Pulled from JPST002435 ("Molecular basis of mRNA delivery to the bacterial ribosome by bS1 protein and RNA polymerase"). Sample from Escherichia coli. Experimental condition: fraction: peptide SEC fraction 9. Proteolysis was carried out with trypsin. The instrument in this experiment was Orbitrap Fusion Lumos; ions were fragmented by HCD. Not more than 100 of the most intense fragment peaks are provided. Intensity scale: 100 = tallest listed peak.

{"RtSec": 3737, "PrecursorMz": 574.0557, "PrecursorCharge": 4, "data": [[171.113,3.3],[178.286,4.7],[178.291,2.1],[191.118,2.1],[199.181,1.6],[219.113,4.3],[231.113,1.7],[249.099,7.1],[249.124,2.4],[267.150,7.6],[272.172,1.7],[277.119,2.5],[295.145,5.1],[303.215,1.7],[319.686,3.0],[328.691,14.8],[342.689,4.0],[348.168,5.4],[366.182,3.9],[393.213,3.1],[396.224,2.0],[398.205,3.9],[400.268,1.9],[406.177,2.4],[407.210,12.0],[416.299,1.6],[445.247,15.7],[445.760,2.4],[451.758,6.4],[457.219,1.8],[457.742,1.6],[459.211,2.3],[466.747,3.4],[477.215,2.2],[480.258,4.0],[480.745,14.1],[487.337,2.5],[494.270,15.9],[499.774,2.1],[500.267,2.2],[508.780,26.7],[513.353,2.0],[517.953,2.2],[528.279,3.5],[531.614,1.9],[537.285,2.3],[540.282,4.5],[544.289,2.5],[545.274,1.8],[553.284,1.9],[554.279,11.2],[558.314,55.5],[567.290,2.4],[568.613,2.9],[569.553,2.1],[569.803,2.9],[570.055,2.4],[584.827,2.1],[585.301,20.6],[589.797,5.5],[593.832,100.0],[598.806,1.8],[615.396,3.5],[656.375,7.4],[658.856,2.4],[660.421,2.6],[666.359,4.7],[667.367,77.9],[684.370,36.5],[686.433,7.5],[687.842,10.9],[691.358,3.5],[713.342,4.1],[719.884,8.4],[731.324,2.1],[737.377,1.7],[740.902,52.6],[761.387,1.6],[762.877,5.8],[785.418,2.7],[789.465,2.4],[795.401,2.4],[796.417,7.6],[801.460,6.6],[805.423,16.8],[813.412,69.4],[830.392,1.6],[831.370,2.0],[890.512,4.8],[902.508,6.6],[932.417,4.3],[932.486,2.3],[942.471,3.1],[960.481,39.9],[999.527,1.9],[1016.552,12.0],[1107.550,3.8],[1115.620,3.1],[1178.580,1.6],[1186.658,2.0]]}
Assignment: ERIEGVEFFAVNTDAQALRK
Estimated probability: 0.99
Formula: C101H161N29O32 | Precursor mass error: +3.2 ppm | Bonds covered: 15 of 19 | Protein's organism: Escherichia coli | Measured neutral mass: 2292.194 Da | Order not fixed by the main ion series: E1-E4, R19-K20
Interpreted peaks: 171.113 (internal AV); 191.118 (b3-H2O^2+); 219.113 (internal FA); 249.124 (internal EF-CO); 267.150 (internal FF-CO); 277.119 (internal EF); 295.145 (internal FF); 303.215 (y2); 342.689 (b6^2+); 366.182 (internal FFA); 396.224 (y11^3+); 398.205 (b7-H2O^2+); 407.210 (b7^2+); 416.299 (y3); 445.247 (y12^3+); 451.758 (y8^2+); 480.745 (b8^2+); 487.337 (y4); 494.270 (y13^3+); 499.774 (y9-H2O^2+); 500.267 (y9-NH3^2+); 508.780 (y9^2+); 528.279 (b4); 537.285 (y14^3+); 545.274 (b9-H2O^2+); 554.279 (b9^2+); 558.314 (y10^2+); 567.290 (b5-H2O); 569.553 (p-H2O^4+); 569.803 (p-NH3^4+); 570.055 (p-NH3^4+ 13C); 584.827 (y11-H2O^2+); 585.301 (b5); 589.797 (b10^2+); 593.832 (y11^2+); 615.396 (y5); 656.375 (a6); 658.856 (y12-NH3^2+); 666.359 (b6-H2O); 667.367 (y12^2+); 684.370 (b6); 686.433 (y6); 687.842 (b12-NH3^2+); 740.902 (y13^2+); 785.418 (a7); 795.401 (b7-H2O); 796.417 (y14-H2O^2+); 801.460 (y7); 805.423 (y14^2+); 813.412 (b7); 902.508 (y8); 932.486 (a8); 942.471 (b8-H2O); 960.481 (b8); 999.527 (y9-NH3); 1016.552 (y9); 1107.550 (b9); 1115.620 (y10); 1178.580 (b10); 1186.658 (y11)